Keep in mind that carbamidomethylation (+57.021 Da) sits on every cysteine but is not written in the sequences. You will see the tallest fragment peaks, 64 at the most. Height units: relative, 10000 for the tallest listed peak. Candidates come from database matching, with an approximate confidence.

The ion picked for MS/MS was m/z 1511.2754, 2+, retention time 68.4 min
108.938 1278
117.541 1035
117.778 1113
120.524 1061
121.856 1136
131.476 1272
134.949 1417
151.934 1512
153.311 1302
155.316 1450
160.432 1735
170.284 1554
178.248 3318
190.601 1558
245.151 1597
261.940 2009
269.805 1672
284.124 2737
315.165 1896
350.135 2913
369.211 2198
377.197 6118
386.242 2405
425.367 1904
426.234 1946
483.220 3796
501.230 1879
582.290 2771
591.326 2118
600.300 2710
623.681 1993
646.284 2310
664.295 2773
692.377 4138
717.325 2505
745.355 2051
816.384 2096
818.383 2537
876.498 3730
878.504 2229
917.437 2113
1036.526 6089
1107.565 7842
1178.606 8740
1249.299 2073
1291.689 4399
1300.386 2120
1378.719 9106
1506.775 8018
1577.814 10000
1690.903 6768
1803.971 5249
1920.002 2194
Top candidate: VSGGLGEYATPADILAQSLAACALTTIAMR - good
Modified residues: only the fixed ones | Error: +1.7 ppm | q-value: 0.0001 | Precursor neutral mass: 3020.536 Da
Peak annotations:
* 377.20 = y3
* 591.33 = y5
* 692.38 = y6
* 876.50 = y8
* 1036.53 = y9
* 1107.57 = y10
* 1178.61 = y11
* 1291.69 = y12
* 1378.72 = y13
* 1506.78 = y14
* 1577.81 = y15
* 1690.90 = y16
* 1803.97 = y17
* 600.30 = b7
* 582.29 = b7-H2O
* 745.36 = b8-H2O
* 816.38 = b9-H2O
* 917.44 = b10-H2O
* 284.12 = PAD internal
* 315.17 = SGGL internal
* 350.14 = GEY internal

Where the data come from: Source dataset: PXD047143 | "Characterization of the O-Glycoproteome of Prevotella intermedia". This one is from Prevotella intermedia ATCC 25611 = DSM 20706. The sample: strain: ATCC 25611. The digestion used trypsin. Mass spectrometer: Orbitrap Fusion Lumos.